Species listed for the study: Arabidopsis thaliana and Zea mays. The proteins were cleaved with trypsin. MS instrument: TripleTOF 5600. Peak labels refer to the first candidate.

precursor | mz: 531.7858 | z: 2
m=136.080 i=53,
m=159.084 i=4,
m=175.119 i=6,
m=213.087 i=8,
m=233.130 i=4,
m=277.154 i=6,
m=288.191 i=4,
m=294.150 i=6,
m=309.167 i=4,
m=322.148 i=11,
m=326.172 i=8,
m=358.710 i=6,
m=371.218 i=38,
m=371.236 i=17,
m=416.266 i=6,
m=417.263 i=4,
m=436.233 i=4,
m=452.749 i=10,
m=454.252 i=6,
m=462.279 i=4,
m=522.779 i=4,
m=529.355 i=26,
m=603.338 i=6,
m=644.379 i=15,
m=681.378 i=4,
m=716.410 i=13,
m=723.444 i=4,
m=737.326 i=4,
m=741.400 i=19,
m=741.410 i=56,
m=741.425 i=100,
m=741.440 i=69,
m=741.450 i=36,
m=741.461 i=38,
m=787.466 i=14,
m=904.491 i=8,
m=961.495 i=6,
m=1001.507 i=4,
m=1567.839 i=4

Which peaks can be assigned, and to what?
y1 +R 175.119 | y3 +QL 416.266 | y4 +L 529.355 | y5 +D 644.379 | y6 +P 741.425 | y6++ 371.218 | y7 +Y 904.491 | y7++ 452.749 | y8 +G 961.495 | b3 +TGY 322.148 | a3 294.150 | precursor-H2O++ 522.779 | int. PDL 326.172

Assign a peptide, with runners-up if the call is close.
TGYPDLQLR
Reliability: 0.99

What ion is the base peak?
That's y6 at m/z 741.425, in other words the last 6 residues (PDLQLR), charge 1+.

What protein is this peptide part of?
Acyltransferase (ZEAMMB73_Zm00001d051628, K7UYS1, Zea mays), residues 427 to 435 (other genes whose proteins hold it: 2).